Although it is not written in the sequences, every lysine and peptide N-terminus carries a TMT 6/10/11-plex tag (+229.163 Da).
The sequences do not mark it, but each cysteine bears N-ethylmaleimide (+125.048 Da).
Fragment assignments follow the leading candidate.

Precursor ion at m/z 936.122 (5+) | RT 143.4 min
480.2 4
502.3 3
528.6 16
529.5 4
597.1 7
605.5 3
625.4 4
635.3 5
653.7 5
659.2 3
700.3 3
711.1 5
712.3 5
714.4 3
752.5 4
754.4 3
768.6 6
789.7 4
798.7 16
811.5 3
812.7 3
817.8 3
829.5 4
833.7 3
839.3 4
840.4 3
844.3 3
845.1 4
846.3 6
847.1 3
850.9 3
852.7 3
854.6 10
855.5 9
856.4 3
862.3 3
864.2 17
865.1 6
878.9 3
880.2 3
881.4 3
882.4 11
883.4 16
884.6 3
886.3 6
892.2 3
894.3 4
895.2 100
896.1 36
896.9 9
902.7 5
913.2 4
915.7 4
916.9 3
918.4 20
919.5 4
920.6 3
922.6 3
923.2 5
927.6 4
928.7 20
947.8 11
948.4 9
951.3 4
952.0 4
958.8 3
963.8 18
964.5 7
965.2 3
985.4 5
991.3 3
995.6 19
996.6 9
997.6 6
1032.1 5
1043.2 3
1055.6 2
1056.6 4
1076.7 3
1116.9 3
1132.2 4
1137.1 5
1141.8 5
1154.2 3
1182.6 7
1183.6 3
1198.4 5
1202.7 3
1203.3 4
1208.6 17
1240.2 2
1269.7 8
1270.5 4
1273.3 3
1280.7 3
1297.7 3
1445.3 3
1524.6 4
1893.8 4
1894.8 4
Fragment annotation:
y5	1055.6
y5++	528.6
y12++	895.2
y20+++	864.2
y22+++	928.7
y31+++	1208.6
b4	752.5
b5	839.3
b8	1182.6
b9	1269.7
b12	1524.6
b13++	798.7
b15++	883.4
b16++	947.8
b8 13C	1183.6
b9 13C	1270.5
Likeliest peptide: VEFFSSQQSPSAALGQPPPPLPVIALPGVDDSYPPQKK - 99%
Mods: only the fixed ones
Theoretical neutral mass: 4675.5510 Da
Intensity explained: 37%
Backbone bonds with an ion: 12 of 37
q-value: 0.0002
Source protein: Chondroitin sulfate synthase 3 (Chsy3, Q5DTK1)
Position in protein: 203-240
Organism: Mus musculus

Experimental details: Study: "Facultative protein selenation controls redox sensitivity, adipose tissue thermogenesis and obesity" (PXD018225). The origin of the sample is Mus musculus. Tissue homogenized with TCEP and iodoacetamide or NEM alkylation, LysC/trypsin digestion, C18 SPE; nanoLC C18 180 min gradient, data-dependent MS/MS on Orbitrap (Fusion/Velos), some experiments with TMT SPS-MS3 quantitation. Protein cleavage by trypsin. Tandem mass spectra were obtained on LTQ Orbitrap Velos by means of CID fragmentation. Fragment masses are of low resolution, good to about 0.5 m/z.